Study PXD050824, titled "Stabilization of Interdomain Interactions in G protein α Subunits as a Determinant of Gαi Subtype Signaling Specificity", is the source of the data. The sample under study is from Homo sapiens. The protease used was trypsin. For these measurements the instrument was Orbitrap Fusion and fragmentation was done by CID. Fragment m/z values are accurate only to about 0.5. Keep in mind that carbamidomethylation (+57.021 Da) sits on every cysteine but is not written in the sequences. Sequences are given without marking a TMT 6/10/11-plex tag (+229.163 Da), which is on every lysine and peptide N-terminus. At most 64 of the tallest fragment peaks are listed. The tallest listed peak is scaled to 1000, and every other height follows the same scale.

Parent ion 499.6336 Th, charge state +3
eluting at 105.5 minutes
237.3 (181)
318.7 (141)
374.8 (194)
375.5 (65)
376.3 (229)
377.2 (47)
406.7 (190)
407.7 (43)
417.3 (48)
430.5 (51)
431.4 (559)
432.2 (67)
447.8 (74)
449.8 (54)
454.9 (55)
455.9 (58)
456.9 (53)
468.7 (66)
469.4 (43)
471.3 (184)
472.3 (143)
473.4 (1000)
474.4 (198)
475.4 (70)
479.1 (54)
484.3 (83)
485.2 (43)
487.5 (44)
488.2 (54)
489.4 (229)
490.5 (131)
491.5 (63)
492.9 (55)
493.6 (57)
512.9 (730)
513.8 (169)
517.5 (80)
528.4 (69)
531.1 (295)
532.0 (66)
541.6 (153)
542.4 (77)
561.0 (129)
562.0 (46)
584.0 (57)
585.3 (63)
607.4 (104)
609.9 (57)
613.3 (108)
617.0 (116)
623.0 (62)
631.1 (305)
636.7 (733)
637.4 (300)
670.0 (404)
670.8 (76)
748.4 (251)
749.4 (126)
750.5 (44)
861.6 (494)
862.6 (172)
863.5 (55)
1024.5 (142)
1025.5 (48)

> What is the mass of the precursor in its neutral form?
Computed: 1495.879 Da. Method: (m/z − 1.00728) × 3.

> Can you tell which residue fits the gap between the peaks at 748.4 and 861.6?
Gap: 113.2 | Match: leucine or isoleucine (L/I) | Residue mass: 113.1

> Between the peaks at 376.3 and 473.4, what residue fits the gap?
The gap is 97.1, which matches proline (P), residue mass 97.1.

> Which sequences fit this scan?
NQIYIYPK, 99%

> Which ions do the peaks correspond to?
y1 376.3, y2 473.4, y2 2+ 237.3, y3 2+ 318.7, y4 2+ 375.5, b4 748.4, b4 2+ 374.8, b5 861.6, b5 2+ 431.4, b6 1024.5, b6 2+ 512.9, y1 iso1 377.2, y2 iso1 474.4, b5 iso1 862.6

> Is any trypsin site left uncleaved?
The peptide contains none.

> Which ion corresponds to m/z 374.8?
m/z 374.8 represents b4 2+, namely the first 4 residues (NQIY), charge 2+.

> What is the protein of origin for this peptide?
Dedicator of cytokinesis protein 10 (DOCK10, Q96BY6), residues 673 to 680.

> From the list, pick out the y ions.
y1, y2, y3 and y4.